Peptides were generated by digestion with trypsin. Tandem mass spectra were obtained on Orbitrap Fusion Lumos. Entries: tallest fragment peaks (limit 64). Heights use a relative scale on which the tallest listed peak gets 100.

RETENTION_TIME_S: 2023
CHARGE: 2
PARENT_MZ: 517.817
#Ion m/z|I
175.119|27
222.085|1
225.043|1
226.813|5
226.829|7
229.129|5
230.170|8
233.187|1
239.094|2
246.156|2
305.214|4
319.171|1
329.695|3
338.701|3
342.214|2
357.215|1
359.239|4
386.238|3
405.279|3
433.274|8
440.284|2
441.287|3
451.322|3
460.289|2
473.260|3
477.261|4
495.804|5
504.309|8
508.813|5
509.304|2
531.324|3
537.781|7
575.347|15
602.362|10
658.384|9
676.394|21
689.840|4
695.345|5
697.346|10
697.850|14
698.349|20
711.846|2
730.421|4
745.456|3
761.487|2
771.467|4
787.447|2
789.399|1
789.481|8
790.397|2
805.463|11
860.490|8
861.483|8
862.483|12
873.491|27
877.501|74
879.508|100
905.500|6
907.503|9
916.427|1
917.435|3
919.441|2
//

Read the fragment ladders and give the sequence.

From precursor m/z 517.817 and charge 2+, the neutral mass comes to 1033.619 Da.

The y-ion series, read from the C-terminus, with a start of 19.018 (water plus a proton):
y1 175.119: +156.101 = R
y2 246.156: +71.037 = A
y3 359.239: +113.083 = L/I
y4 460.289: +101.050 = T
y5 531.324: +71.035 = A
y6 602.362: +71.038 = A
MH+ minus the last y ion: 432.26 = Q with the terminal +304.21

b series, N-terminal end first, starting from the mass of a proton (1.007):
b1 433.274: +432.267 = Q with the terminal +304.21
b2 504.309: +71.035 = A
b3 575.347: +71.038 = A
b4 676.394: +101.047 = T
b5 789.481: +113.087 = L/I
MH+ minus water minus the last b ion: 227.14 = maybe A + R, or L/I + N, or Q + V; order not shown

Peptide matched to the spectrum: [TMTpro]-QAATLAR, computed mass 1033.620 Da. Telling L from I takes more than these masses.

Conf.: 0.99
Ion assignments: 175.119 (y1), 229.129 (y2-NH3), 246.156 (y2), 305.214 (intact tag), 342.214 (y3-NH3), 357.215 (internal AATL), 359.239 (y3), 405.279 (a1), 433.274 (b1), 460.289 (y4), 504.309 (b2), 508.813 (precursor-H2O 2+), 509.304 (precursor-NH3 2+), 531.324 (y5), 575.347 (b3), 602.362 (y6), 658.384 (b4-H2O), 676.394 (b4), 761.487 (a5), 771.467 (b5-H2O), 789.481 (b5)